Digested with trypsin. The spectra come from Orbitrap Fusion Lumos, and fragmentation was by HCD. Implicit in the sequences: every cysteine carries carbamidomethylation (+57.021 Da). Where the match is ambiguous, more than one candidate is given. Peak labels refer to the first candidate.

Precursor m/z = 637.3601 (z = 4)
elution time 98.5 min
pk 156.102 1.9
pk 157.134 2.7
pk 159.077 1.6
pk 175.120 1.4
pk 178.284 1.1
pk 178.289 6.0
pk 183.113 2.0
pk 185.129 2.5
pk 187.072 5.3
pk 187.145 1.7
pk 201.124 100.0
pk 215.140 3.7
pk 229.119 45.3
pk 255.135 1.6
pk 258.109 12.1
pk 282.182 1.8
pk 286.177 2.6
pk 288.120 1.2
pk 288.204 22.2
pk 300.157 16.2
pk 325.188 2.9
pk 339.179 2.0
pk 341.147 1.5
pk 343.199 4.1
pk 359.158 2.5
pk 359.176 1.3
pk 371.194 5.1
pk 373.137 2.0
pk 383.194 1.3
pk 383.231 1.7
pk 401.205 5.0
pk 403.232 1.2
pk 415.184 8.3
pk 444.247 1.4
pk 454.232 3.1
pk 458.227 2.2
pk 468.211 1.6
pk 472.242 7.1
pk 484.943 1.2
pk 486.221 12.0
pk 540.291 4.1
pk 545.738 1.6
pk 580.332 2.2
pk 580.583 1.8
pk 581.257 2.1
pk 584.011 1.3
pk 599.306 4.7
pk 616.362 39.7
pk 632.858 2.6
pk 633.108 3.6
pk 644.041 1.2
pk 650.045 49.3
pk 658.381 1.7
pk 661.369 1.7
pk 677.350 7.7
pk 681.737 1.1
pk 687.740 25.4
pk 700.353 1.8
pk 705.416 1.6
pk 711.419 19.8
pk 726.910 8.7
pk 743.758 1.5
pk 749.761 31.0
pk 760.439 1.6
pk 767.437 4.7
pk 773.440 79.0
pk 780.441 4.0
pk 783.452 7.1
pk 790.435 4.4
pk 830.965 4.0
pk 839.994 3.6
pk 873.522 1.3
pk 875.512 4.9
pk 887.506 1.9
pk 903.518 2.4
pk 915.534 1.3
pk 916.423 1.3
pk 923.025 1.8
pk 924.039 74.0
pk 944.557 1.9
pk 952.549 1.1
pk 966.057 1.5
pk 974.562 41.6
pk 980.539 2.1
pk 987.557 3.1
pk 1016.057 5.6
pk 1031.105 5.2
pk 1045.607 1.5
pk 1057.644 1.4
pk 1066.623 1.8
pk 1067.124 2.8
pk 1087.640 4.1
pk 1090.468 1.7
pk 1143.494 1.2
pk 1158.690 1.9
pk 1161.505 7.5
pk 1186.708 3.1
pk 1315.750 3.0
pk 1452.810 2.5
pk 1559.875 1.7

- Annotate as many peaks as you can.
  {"y1 +R": 175.120, "y2 +L": 288.204, "y3 +D": 403.232, "y4 +H": 540.291, "y5 +H": 677.350, "y5++": 339.179, "y6 +L": 790.435, "y7 +I": 903.518, "y8 +A": 974.562, "y9 +I": 1087.640, "y10 +V": 1186.708, "y11 +E": 1315.750, "y11++": 658.381, "y12 +H": 1452.810, "y12++": 726.910, "y12+++": 484.943, "y13++ +L": 783.452, "y14++ +L": 839.994, "y15++ +A": 875.512, "y15+++": 584.011, "y16++ +P": 924.039, "y16+++": 616.362, "y17+++ +T": 650.045, "y18++ +I": 1031.105, "y18+++": 687.740, "y19++ +A": 1066.623, "y19+++": 711.419, "y20+++ +D": 749.761, "y21+++ +A": 773.440, "y21++++": 580.332, "b2 +DI": 229.119, "b3 +A": 300.157, "b4 +D": 415.184, "b5 +A": 486.221, "b6 +I": 599.306, "b7 +T": 700.353, "y16-NH3++": 915.534, "y17-NH3++": 966.057, "b5-H2O": 468.211, "a2": 201.124, "a5": 458.227, "precursor-H2O++++": 632.858, "precursor-NH3++++": 633.108, "int. IA-CO": 157.134, "int. AD-CO": 159.077, "int. IA": 185.129, "int. AD": 187.072, "int. IT-CO": 187.145, "int. IT": 215.140, "int. ADA": 258.109, "int. PAL": 282.182, "int. AIT": 286.177, "int. IADA": 371.194, "int. AITP": 383.231, "int. DAIT": 401.205, "int. PALLHE": 661.369, "y21++++ 13C": 580.583, "y19++ 13C": 1067.124}

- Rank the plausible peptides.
  DIADAITPALLHEVIAILHHDLR (high)